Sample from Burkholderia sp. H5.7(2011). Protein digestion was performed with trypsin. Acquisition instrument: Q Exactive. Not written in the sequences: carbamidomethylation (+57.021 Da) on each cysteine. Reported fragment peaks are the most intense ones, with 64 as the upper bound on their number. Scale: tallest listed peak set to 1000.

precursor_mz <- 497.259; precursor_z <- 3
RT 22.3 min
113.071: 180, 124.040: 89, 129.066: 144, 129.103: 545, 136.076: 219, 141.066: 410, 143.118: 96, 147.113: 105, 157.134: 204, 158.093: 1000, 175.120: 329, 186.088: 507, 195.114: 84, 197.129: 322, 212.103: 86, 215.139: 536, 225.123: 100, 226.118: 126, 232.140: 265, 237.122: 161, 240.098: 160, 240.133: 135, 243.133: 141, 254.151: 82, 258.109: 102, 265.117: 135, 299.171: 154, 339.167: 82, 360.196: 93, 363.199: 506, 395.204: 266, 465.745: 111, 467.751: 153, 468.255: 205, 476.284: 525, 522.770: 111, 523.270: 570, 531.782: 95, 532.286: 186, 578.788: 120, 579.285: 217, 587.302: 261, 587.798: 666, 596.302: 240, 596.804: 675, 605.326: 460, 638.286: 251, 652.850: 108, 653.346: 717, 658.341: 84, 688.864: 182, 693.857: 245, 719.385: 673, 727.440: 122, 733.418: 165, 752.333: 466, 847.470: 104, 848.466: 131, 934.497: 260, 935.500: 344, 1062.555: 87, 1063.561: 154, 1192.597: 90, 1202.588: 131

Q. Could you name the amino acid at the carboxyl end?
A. Arginine (R).

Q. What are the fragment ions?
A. y1 at 175.120, y3 at 363.199, y4 at 476.284, y5 at 605.326, y6 at 733.418, y7 at 847.470, y8 at 934.497, y8^2 at 467.751, y9 at 1062.555, y9^2 at 531.782, y10^2 at 596.302, y11^2 at 652.850, b2 at 186.088, b3 at 299.171, y9-H2O^2 at 522.770, y9-NH3^2 at 523.270, y10-H2O^2 at 587.302, a2 at 158.093

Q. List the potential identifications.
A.
* NAIEQSNKEISTR, probability 99%